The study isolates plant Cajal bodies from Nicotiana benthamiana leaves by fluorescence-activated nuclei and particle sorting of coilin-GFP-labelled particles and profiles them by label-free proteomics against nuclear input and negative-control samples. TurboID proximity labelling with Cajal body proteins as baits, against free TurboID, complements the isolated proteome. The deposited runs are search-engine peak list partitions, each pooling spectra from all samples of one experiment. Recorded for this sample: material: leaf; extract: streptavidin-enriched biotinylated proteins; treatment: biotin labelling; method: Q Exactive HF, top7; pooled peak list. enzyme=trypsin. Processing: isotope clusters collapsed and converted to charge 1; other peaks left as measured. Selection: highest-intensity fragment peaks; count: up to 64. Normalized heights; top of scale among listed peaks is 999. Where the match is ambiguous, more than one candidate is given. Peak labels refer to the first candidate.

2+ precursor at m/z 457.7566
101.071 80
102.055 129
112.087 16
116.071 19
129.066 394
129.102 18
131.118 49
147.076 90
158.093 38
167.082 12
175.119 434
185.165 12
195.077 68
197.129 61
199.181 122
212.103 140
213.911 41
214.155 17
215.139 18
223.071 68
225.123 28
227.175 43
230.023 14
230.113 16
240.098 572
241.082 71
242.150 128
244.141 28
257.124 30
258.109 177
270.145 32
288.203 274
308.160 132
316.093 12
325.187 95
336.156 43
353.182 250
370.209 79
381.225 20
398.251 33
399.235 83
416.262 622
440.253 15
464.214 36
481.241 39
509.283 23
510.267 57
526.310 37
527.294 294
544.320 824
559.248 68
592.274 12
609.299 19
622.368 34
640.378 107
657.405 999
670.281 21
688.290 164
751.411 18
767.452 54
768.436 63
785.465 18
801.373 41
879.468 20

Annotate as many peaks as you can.
175.119 → y1
288.203 → y2
416.262 → y3
544.320 → y4
657.405 → y5
785.465 → y6
258.109 → b2
158.093 → y1-NH3
398.251 → y3-H2O
399.235 → y3-NH3
526.310 → y4-H2O
527.294 → y4-NH3
640.378 → y5-NH3
768.436 → y6-NH3
240.098 → b2-H2O
241.082 → b2-NH3
353.182 → b3-H2O
481.241 → b4-H2O
609.299 → b5-H2O
102.055 → a1
230.113 → a2
214.155 → int QL-CO
242.150 → int QL
257.124 → int QQ
370.209 → int QLQ
101.071 → imm(Q)
112.087 → imm(R-NH3)

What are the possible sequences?
EQLQQIR
Confidence: very high, 99%
Could also be: none found

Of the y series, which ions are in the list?
y1, y2, y3, y4, y5 and y6.

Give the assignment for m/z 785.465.
The ion observed at m/z 785.465 is y6. It represents the last 6 residues (QLQQIR), charge 1+.

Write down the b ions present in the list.
b2.